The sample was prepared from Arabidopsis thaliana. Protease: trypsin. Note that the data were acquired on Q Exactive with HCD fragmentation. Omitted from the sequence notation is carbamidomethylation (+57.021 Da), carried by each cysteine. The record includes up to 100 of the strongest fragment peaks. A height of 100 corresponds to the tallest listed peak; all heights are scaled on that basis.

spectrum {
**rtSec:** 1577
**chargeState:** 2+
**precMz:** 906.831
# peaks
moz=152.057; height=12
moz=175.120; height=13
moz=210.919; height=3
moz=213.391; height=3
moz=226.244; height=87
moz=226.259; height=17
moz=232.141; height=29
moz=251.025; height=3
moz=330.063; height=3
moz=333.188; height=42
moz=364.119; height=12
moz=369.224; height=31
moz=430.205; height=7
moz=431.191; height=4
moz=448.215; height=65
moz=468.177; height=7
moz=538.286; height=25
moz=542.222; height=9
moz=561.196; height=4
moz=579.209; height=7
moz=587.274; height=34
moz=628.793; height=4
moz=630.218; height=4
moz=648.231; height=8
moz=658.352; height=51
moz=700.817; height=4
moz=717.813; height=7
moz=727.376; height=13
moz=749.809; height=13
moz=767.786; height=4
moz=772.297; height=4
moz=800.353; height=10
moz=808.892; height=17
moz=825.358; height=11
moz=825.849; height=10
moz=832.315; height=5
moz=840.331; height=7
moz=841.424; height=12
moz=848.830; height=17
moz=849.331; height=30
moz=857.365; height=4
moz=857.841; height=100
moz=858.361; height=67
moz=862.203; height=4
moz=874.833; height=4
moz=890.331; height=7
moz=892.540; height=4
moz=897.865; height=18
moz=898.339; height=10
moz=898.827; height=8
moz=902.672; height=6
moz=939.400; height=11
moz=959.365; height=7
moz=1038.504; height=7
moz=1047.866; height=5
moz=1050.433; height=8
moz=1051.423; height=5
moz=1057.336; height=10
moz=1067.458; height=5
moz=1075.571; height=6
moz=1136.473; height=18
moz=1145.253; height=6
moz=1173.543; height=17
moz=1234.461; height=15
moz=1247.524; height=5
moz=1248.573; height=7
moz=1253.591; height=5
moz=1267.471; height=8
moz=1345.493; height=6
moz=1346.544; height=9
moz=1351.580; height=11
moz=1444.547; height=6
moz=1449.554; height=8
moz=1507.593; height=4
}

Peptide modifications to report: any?
Yes; oxidation on M3, phosphorylation on S6 and phosphorylation on S9.

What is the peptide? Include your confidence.
SEM[+15.9949]SQS[+79.9663]QNS[+79.9663]PIDTGR
Probability correct: 0.99

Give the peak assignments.
175.120 [y1], 232.141 [y2], 333.188 [y3], 364.119 [b3], 430.205 [y4-H2O], 431.191 [y4-NH3], 448.215 [y4], 561.196 [b5-H2O], 579.209 [b5], 648.231 [b6-H3PO4], 658.352 [y6], 727.376 [y7-H3PO4], 749.809 [y13-H3PO4(2+)], 825.358 [y7], 841.424 [y8-H3PO4], 857.841 [prec-H3PO4(2+)], 874.833 [prec-CH4SO(2+)], 890.331 [b8-H3PO4], 939.400 [y8], 1050.433 [y9-NH3], 1057.336 [b9-H3PO4], 1067.458 [y9], 1136.473 [y10-H3PO4], 1234.461 [y10], 1267.471 [b11-H3PO4], 1345.493 [y11-NH3], 1351.580 [y12-H3PO4], 1449.554 [y12]

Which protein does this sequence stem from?
HEAT repeat-containing protein (ESP4, Q9M033), residues 1329 to 1343 (not unique: other genes encoding it, 2).

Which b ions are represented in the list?
b3 and b5.

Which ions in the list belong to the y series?
y1, y2, y3, y4, y6, y7, y8, y9, y10 and y12.

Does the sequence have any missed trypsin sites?
Zero missed sites.